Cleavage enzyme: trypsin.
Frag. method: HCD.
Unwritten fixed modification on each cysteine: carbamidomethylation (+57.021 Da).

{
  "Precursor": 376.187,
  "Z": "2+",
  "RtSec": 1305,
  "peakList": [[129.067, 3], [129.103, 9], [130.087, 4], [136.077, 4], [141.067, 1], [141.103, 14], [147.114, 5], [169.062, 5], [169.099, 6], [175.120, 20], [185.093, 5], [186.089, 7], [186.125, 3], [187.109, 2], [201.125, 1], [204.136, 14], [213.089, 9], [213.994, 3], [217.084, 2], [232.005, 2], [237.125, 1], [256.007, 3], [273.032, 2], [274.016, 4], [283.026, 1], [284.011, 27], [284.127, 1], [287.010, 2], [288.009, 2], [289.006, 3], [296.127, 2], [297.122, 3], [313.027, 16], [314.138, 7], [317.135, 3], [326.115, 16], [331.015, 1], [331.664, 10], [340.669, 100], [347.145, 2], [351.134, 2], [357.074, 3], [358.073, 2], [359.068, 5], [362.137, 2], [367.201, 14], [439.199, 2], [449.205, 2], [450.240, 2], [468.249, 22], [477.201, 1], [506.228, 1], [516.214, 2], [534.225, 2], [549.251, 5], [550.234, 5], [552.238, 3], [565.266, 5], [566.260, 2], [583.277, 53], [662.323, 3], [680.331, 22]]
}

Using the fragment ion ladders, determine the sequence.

With a charge of 2+, the precursor at m/z 376.187 amounts to 750.359 Da as a neutral molecule.

Reading from the C-terminal end, the y series starts at water plus a proton (19.018):
y1 147.114: +128.096 = K
y2 204.136: +57.022 = G
y3 367.201: +163.065 = Y
y4 468.249: +101.048 = T
y5 583.277: +115.028 = D
y6 680.331: +97.054 = P
Taking the last y ion from MH+ leaves 71.04 = A

b series, reading in from the N-terminus, initial value a proton (1.007):
b2 169.099: +168.092 = possibly A + P
b3 284.127: +115.028 = D

For the matched peptide, APDTYGK, the calculated mass is 750.355 Da.

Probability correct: 99%
Matched peaks: 129.103 y1-H2O, 130.087 y1-NH3, 136.077 immonium Y, 141.103 a2, 147.114 y1, 169.099 b2, 185.093 PD-CO internal, 186.125 y2-H2O, 187.109 y2-NH3, 204.136 y2, 213.089 PD internal, 217.084 DT internal, 284.127 b3, 296.127 PDT-H2O internal, 314.138 PDT internal, 331.664 y6-H2O++, 340.669 y6++, 367.201 y3, 450.240 y4-H2O, 468.249 y4, 477.201 PDTY internal, 534.225 PDTYG internal, 565.266 y5-H2O, 583.277 y5, 662.323 y6-H2O, 680.331 y6